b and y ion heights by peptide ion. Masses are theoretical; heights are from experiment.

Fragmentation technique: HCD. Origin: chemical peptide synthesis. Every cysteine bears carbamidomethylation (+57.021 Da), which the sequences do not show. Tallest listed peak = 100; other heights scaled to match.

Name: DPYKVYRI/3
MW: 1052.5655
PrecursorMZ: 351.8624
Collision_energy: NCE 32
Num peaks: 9
132.102 6 y1
213.087 4 b2
288.203 23 y2
339.719 19 y5²⁺
421.250 6 y6²⁺
451.266 91 y3
550.335 100 y4
678.430 43 y5
841.493 16 y6

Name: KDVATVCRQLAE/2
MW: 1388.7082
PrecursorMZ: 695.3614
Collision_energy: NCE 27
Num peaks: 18
148.060 17 y1
219.098 15 y2
244.129 26 b2
343.198 26 b3
414.235 16 b4
515.282 8 b5
529.774 17 b9²⁺
586.316 66 b10²⁺
614.351 12 b6
616.341 8 y5
621.835 100 b11²⁺
776.372 44 y6
875.440 27 y7
976.488 52 y8
1047.525 66 y9
1058.541 12 b9
1146.594 40 y10
1261.620 44 y11

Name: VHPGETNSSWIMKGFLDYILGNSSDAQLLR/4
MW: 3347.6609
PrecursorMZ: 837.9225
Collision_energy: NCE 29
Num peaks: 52
175.119 24 y1
237.135 82 b2
288.203 20 y2
334.187 1 b3
368.175 1 b7²⁺
391.209 1 b4
401.287 18 y3
411.691 1 b8²⁺
445.241 4 y8²⁺
502.262 6 y9²⁺
520.251 3 b5
529.346 14 y4
530.773 6 y10²⁺
548.246 4 b10²⁺
587.315 22 y11²⁺
600.383 28 y5
604.788 6 b11²⁺
621.299 2 b6
633.973 7 b17³⁺
643.857 2 y12²⁺
670.309 2 b12²⁺
688.328 3 b18³⁺
715.410 30 y6
726.023 2 b19³⁺
734.356 3 b13²⁺
735.342 4 b7
762.867 2 b14²⁺
763.717 1 b20³⁺
802.442 59 y7
822.374 5 b8
836.401 6 b15²⁺
839.444 1 y15²⁺
849.749 5 b23³⁺
889.474 37 y8
892.943 9 b16²⁺
909.406 6 b9
950.457 79 b17²⁺
1003.517 37 y9
1031.988 82 b18²⁺
1038.185 2 y28³⁺
1060.538 100 y10
1071.057 1 y19²⁺
1088.530 52 b19²⁺
1095.485 9 b10
1127.599 1 y20²⁺
1145.072 9 b20²⁺
1173.622 34 y11
1208.569 16 b11
1230.604 1 b22²⁺
1286.706 2 y12
1339.610 12 b12
1467.705 2 b13

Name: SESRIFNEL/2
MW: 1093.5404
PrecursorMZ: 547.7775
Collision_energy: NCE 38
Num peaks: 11
132.102 62 y1
217.082 41 b2
261.145 4 y2
287.153 6 b5²⁺
460.215 87 b4
573.299 38 b5
720.367 62 b6
791.441 7 y6
834.410 100 b7
878.473 56 y7
963.453 38 b8

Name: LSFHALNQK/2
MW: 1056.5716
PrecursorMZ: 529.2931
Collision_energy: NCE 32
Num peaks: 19
147.113 27 y1
201.123 27 b2
275.171 9 y2
355.701 100 y6²⁺
389.214 27 y3
392.211 4 b7²⁺
429.235 60 y7²⁺
456.240 3 b8²⁺
472.751 100 y8²⁺
485.251 17 b4
502.298 38 y4
556.288 36 b5
573.336 91 y5
669.372 18 b6
710.394 70 y6
783.415 18 b7
857.463 27 y7
911.473 13 b8
944.495 19 y8

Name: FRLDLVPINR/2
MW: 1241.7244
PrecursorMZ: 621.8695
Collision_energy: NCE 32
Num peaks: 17
175.119 58 y1
289.162 4 y2
304.177 19 b2
402.246 3 y3
417.261 4 b3
421.250 5 b7²⁺
499.299 73 y4
532.288 86 b4
548.335 9 y9²⁺
598.367 25 y5
645.372 23 b5
711.451 100 y6
744.440 83 b6
826.478 36 y7
939.562 71 y8
954.577 25 b8
1068.620 40 b9

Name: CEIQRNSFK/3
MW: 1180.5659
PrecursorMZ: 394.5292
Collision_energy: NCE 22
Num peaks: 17
147.113 12 y1
290.081 15 b2
294.181 2 y2
326.182 15 y5²⁺
344.166 2 b5²⁺
381.213 5 y3
390.212 46 y6²⁺
401.187 3 b6²⁺
403.165 4 b3
444.703 10 b7²⁺
446.754 100 y7²⁺
511.275 49 y8²⁺
518.237 3 b8²⁺
531.223 1 b4
651.357 1 y5
779.416 1 y6
888.399 3 b7

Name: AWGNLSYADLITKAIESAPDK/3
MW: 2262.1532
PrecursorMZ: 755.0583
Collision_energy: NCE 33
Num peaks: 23
147.113 31 y1
258.124 87 b2
262.140 14 y2
315.145 7 b3
359.193 100 y3
429.188 14 b4
430.230 12 y4
517.262 25 y5
542.272 13 b5
646.304 30 y6
700.885 10 y13²⁺
717.375 9 b13²⁺
736.404 13 y14²⁺
759.388 20 y7
817.935 22 y15²⁺
830.425 39 y8
861.451 64 y16²⁺
917.993 24 y17²⁺
958.520 23 y9
1003.526 52 y19²⁺
1059.568 52 y10
1172.652 19 y11
1400.763 11 y13

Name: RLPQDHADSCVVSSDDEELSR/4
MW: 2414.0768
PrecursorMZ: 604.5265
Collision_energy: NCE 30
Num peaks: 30
175.119 5 y1
262.151 10 y2
270.192 2 b2
374.198 3 b6²⁺
375.235 13 y3
409.717 3 b7²⁺
467.230 13 b8²⁺
475.707 2 y8²⁺
489.233 9 b13³⁺
495.304 1 b4
504.278 18 y4
510.746 20 b9²⁺
568.757 3 y10²⁺
590.762 100 b10²⁺
610.331 3 b5
618.291 1 y11²⁺
633.320 15 y5
640.296 71 b11²⁺
689.830 17 b12²⁺
733.346 4 b13²⁺
747.390 2 b6
748.347 22 y6
818.427 2 b7
834.376 3 b15²⁺
863.374 19 y7
891.889 2 b16²⁺
950.406 18 y8
1037.438 53 y9
1136.507 5 y10
1279.585 1 b11

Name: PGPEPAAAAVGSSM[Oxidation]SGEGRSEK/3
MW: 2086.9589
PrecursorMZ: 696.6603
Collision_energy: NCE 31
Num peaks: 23
147.113 29 y1
155.081 51 b2
288.659 11 y5²⁺
381.177 39 b4
425.207 29 y8²⁺
542.240 30 y10²⁺
576.310 27 y5
585.756 27 y11²⁺
614.267 44 y12²⁺
620.304 18 b7
663.801 28 y13²⁺
691.341 66 b8
699.320 22 y14²⁺
734.838 37 y15²⁺
762.374 100 y7
762.378 100 b9
770.357 19 y16²⁺
849.406 77 y8
861.446 31 b10
918.468 23 b11
971.434 20 b21²⁺
996.441 20 y9
1227.527 42 y12

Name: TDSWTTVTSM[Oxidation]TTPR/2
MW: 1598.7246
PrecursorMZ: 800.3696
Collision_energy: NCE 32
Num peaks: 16
175.119 9 y1
217.082 35 b2
272.172 31 y2
304.114 34 b3
373.219 12 y3
474.267 12 y4
490.193 7 b4
591.241 6 b5
621.302 11 y5
708.334 30 y6
809.382 100 y7
908.451 51 y8
1009.498 75 y9
1110.546 75 y10
1296.625 5 y11
1383.657 5 y12

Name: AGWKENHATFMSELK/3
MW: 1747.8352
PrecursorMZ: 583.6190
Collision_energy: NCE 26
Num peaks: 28
129.066 6 b2
147.113 28 y1
260.197 53 y2
315.145 5 b3
412.196 94 b7²⁺
443.240 3 b4
447.714 70 b8²⁺
476.271 9 y4
498.238 27 b9²⁺
532.266 6 y9²⁺
571.773 11 b10²⁺
572.283 33 b5
589.287 15 y10²⁺
607.312 17 y5
637.293 12 b11²⁺
653.808 12 y11²⁺
680.809 12 b12²⁺
686.326 13 b6
717.856 36 y12²⁺
745.330 53 b13²⁺
754.380 39 y6
801.872 10 b14²⁺
810.896 17 y13²⁺
823.385 18 b7
839.406 13 y14²⁺
855.428 100 y7
926.465 37 y8
995.469 2 b9